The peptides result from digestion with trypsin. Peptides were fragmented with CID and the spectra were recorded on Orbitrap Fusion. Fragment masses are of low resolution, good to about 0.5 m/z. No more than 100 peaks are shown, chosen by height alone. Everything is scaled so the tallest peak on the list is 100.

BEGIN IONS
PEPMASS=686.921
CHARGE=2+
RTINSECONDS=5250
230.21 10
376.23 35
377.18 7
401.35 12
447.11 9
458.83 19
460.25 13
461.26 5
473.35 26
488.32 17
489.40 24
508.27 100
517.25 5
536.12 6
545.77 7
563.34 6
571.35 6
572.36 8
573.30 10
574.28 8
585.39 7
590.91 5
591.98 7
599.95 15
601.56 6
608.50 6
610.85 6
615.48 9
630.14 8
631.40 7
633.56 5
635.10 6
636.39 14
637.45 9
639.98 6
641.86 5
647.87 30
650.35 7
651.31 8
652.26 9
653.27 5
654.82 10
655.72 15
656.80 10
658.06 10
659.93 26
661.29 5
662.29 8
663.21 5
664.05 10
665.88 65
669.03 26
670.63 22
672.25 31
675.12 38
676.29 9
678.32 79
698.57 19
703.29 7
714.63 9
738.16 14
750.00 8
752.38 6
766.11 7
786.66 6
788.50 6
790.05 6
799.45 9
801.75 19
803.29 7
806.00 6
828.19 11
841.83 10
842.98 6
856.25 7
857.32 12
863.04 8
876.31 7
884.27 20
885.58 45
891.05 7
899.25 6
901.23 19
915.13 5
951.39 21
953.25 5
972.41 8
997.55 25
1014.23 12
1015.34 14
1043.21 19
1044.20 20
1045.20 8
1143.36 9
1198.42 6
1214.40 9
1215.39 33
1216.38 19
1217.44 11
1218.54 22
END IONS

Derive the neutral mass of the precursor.
Computed: 1371.827 Da. Method: (m/z − 1.00728) × 2.

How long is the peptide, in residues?
The peptide has 8 residues.

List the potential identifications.
[TMT6plex]-GNSPLWLK[TMT6plex] (99%)

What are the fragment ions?
376.23 -> y1, 489.40 -> y2, 675.12 -> y3, 788.50 -> y4, 885.58 -> y5, 972.41 -> y6, 401.35 -> b2, 488.32 -> b3, 585.39 -> b4, 698.57 -> b5, 884.27 -> b6, 997.55 -> b7, 460.25 -> a3, 678.32 -> parent-H2O++, 377.18 -> y1 isotope, 676.29 -> y3 isotope

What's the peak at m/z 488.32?
What appears at m/z 488.32 is b3, namely the first 3 residues (GNS), charge 1+.

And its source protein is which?
Protein sidekick-2 (SDK2, Q58EX2), residues 1780 to 1787.

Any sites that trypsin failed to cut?
There are none.

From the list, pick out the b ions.
b2, b3, b4, b5, b6 and b7.